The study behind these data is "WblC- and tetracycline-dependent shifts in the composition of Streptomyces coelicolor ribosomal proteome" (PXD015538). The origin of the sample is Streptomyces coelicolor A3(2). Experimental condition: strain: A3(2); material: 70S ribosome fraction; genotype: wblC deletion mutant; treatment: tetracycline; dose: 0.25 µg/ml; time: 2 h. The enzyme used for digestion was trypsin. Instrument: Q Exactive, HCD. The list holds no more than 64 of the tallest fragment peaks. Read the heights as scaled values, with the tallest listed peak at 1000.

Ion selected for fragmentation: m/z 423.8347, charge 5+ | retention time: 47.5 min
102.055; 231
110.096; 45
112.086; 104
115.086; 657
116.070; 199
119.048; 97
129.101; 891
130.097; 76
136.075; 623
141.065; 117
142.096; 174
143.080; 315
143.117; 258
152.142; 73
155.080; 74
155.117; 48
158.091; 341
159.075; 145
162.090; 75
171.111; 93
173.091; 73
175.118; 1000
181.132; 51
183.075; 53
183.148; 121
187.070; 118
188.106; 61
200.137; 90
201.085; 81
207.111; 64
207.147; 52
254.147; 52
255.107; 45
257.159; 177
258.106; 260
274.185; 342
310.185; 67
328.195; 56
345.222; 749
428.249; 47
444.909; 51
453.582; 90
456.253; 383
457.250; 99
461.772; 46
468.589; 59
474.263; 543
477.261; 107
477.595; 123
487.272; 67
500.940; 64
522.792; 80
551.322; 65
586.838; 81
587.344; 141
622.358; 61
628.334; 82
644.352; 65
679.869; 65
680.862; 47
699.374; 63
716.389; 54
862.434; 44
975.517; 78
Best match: AADAKIDRDKLYAPLEAVR
Confidence in the match: 99%
PTMs: none | Chemical formula: C93H155N27O29 | Bond coverage: 8 of 18 | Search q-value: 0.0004 | Species: Streptomyces coelicolor | Precursor neutral mass: 2114.137 Da | Stretches of unproven order: A4-Y12, A13-P14
Annotation:
102.055 imm E
112.086 imm R-NH3
115.086 a2
136.075 imm Y
143.080 b2
143.117 internal AV-CO
158.091 y1-NH3
159.075 internal AD-CO
171.111 internal AV
173.091 internal EA-CO
175.118 y1
183.075 internal EA-H2O
187.070 internal AD
200.137 internal AK
201.085 internal EA
257.159 y2-NH3
258.106 b3
274.185 y2
328.195 y3-NH3
345.222 y3
428.249 internal DAKI
456.253 y4-H2O
474.263 y4
587.344 y5
680.862 b12(2+)